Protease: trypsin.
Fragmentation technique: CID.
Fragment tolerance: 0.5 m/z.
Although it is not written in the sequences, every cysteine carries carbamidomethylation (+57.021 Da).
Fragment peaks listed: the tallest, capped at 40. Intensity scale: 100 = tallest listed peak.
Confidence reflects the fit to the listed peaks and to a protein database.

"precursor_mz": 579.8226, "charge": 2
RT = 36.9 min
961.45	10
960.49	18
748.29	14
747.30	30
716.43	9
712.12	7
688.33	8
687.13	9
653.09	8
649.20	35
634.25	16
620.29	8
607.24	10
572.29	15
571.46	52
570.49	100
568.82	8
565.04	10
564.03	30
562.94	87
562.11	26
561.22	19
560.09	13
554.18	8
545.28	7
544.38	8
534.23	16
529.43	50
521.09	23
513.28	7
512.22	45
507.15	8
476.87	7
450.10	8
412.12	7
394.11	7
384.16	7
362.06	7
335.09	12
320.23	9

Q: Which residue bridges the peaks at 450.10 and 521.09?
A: The gap is 70.99, which matches alanine (A), residue mass 71.04.

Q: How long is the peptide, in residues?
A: Residue count: 12.

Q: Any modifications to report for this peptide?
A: None.

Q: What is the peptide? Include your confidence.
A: TPGGVLLADTSK (high, 99%)

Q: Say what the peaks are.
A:
parent-H2O++: 570.49
y11++: 529.43
y7: 747.30
y5: 521.09
y10: 960.49
y6: 634.25
y7 M+1: 748.29
y3: 335.09
y10 M+1: 961.45
y4: 450.10
b7-H2O: 620.29
b6-H2O: 507.15
b5-H2O: 394.11
b5: 412.12
a5: 384.16

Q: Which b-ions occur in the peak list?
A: b5.

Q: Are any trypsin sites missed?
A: None present.

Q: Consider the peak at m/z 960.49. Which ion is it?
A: That peak, m/z 960.49, is y10: the last 10 residues (GGVLLADTSK), charge 1+.